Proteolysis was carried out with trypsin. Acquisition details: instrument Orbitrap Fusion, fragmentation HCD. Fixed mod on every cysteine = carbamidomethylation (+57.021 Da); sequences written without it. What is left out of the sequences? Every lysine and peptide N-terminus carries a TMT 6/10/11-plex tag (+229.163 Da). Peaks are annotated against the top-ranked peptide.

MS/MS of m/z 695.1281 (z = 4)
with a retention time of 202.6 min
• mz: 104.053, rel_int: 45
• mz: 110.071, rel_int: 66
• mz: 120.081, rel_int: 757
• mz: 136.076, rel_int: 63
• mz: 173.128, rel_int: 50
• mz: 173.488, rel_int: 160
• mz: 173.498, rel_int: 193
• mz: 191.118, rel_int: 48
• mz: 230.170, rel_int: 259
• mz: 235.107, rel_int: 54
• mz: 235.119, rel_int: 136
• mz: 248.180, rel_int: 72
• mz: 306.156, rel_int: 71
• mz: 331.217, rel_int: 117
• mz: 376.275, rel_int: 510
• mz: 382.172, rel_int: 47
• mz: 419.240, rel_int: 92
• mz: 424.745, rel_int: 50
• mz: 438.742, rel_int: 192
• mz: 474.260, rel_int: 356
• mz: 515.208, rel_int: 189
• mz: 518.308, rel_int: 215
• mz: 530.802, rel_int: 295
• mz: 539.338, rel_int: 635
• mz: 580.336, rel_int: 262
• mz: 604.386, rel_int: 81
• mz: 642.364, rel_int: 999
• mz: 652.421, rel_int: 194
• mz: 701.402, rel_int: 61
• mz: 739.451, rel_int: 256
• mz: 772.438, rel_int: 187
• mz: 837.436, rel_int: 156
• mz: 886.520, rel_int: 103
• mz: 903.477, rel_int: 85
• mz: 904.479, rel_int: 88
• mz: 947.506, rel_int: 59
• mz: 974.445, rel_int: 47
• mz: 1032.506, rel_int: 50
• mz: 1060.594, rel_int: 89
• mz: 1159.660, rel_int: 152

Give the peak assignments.
642.364,b4
120.081,Imm-F
539.338,y2
376.275,y1
474.260,b7^2
530.802,b8^2
580.336,b9^2
230.170,cleaved tag
739.451,y4
518.308,int(PHAIV)
652.421,y3
438.742,b6^2
515.208,int(PSNTD)
837.436,b14^2
1159.660,b9
235.119,int(PH)
331.217,b1
886.520,y5
419.240,int(PHAI)
1060.594,b8
306.156,int(PHA)
110.071,Imm-H
136.076,Imm-Y
947.506,b7
235.107,int(FS)

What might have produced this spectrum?
1. TPVDPHAIVPSNTDFAFSLYK, 0.99

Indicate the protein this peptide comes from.
Serpin domain-containing protein (A0A8D0S8K0), residues 94 to 114 (shared; other genes: 8).

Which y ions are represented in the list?
y1, y2, y3, y4 and y5.

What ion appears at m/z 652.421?
The peak at m/z 652.421 is assigned to y3, which represents the last 3 residues (LYK), charge 1+.

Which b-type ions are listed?
b1, b4, b6, b7, b8, b9 and b14.